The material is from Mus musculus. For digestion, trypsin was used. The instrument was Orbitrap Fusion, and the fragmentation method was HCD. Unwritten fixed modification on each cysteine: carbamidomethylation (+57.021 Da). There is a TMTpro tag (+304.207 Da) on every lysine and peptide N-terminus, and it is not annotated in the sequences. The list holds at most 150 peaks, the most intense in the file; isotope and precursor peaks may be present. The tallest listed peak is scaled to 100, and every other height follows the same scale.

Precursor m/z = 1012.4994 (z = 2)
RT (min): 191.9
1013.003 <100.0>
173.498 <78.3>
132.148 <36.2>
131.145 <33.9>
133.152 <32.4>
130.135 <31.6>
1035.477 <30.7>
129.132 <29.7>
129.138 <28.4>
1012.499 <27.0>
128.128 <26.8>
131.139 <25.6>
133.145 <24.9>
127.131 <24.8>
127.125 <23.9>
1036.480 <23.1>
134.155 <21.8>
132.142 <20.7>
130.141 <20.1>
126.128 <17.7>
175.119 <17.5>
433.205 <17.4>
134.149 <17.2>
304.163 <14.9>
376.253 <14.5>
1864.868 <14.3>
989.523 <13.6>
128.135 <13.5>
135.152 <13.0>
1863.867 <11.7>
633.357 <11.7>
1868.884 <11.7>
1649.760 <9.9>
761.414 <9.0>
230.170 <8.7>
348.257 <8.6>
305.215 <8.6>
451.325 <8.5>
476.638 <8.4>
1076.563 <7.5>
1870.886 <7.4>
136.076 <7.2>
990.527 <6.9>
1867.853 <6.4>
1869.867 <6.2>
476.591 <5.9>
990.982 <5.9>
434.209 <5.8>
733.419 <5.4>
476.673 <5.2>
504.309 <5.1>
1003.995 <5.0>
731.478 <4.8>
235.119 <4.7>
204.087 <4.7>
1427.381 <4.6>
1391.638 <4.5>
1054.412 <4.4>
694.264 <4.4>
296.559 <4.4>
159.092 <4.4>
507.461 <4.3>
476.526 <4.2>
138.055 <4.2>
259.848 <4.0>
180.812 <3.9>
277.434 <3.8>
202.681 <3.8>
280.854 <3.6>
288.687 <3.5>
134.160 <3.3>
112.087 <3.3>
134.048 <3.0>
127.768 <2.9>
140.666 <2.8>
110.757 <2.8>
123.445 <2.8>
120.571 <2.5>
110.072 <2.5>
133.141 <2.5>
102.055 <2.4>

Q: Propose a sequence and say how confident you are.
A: AGAEQLDSWLTDEER
Estimated confidence: firm
Other contenders: none found

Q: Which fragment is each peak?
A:
175.119: y1
304.163: y2
433.205: y3
1035.477: y8
1391.638: y11
376.253: b1
504.309: b3
633.357: b4
761.414: b5
989.523: b7
1076.563: b8
348.257: a1
733.419: a5
1003.995: parent-NH3²⁺
1012.499: parent²⁺
102.055: Imm-E
112.087: Imm-R-NH3
159.092: Imm-W
305.215: tag ion
126.128: tag reporter
127.125: tag reporter
127.131: tag reporter
128.128: tag reporter
128.135: tag reporter
129.132: tag reporter
129.138: tag reporter
130.135: tag reporter
130.141: tag reporter
131.139: tag reporter
131.145: tag reporter
132.142: tag reporter
132.148: tag reporter
133.141: tag reporter
133.145: tag reporter
133.152: tag reporter
134.149: tag reporter
134.155: tag reporter
134.160: tag reporter
135.152: tag reporter
434.209: y3 M+1
990.527: b7 M+1
1036.480: y8 M+1

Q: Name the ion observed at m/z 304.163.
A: m/z 304.163 is due to y2, that is, the last 2 residues (ER), charge 1+.